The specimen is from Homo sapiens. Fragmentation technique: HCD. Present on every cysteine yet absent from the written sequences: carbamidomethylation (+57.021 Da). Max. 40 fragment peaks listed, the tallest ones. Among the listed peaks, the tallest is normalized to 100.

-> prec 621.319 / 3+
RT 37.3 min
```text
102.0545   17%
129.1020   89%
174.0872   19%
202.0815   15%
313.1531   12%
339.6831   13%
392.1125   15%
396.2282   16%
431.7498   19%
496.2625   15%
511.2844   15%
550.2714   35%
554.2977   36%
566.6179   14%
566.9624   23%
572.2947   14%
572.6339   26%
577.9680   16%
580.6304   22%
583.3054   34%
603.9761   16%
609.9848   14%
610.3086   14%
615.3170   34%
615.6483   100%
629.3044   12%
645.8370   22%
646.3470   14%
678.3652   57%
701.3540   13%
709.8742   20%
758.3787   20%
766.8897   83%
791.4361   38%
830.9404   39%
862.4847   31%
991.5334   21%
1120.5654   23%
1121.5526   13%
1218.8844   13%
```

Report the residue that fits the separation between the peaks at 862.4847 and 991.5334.
The match is glutamate (E): gap 129.0487, residue mass 129.0426.

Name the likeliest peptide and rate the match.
{"NSKNQGIEEALKNRNF": "99%"}

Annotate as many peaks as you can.
102.0545 → imm. E
174.0872 → a2
202.0815 → b2
313.1531 → b3-NH3
339.6831 → y5^2
396.2282 → y6^2
431.7498 → y7^2
496.2625 → y8^2
550.2714 → y4
554.2977 → y14^3
583.3054 → y15^3
615.3170 → precursor-H2O^3
615.6483 → precursor-NH3^3
629.3044 → b6
645.8370 → y11^2
678.3652 → y5
701.3540 → y12-NH3^2
709.8742 → y12^2
758.3787 → y13-NH3^2
766.8897 → y13^2
830.9404 → y14^2
862.4847 → y7
991.5334 → y8
1120.5654 → y9